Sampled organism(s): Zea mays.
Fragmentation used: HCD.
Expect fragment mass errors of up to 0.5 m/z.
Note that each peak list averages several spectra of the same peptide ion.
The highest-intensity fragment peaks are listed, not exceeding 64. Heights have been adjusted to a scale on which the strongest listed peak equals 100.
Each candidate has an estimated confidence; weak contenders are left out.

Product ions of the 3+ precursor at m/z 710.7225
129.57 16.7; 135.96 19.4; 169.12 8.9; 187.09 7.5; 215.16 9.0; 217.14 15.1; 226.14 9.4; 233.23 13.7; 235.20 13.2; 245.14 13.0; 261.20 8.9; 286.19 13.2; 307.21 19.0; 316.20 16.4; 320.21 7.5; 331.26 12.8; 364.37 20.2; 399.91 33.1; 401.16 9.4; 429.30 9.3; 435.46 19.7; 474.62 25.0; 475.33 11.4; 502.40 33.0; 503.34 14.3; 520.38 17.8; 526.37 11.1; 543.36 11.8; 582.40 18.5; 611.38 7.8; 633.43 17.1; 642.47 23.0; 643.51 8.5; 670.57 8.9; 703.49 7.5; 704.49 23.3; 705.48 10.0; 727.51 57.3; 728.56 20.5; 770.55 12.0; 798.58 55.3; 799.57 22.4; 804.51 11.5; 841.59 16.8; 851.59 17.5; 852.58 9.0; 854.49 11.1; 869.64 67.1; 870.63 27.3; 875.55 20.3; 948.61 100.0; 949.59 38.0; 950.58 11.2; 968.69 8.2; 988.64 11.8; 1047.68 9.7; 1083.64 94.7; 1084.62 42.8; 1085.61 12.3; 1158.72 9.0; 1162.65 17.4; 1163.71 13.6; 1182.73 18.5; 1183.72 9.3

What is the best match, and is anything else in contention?
RVFVPAGAAVDVPFALNVC[Carbamidomethyl]K
Estimated confidence: very strong, 99%

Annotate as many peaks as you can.
948.61,y8
1083.64,b11
869.64,b9
727.51,b7
798.58,b8
1084.62,b11 13C
949.59,y8 13C
399.91,b8++
502.40,b4
870.63,b9 13C
704.49,y6
642.47,a6
799.57,b8 13C
728.56,b7 13C
364.37,b7++
435.46,b9++
307.21,y2
1182.73,b12
520.38,y4
851.59,y7 or b9-H2O
1162.65,y10
633.43,y5
841.59,a9
1163.71,y10 13C
770.55,a8
705.48,y6 13C
1047.68,y9
1183.72,b12 13C
670.57,b6
968.69,b10

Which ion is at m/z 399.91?
It is b8++ at m/z 399.91: the first 8 residues (RVFVPAGA), charge 2+.

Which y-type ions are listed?
y2, y4, y5, y6, y8, y9 and y10.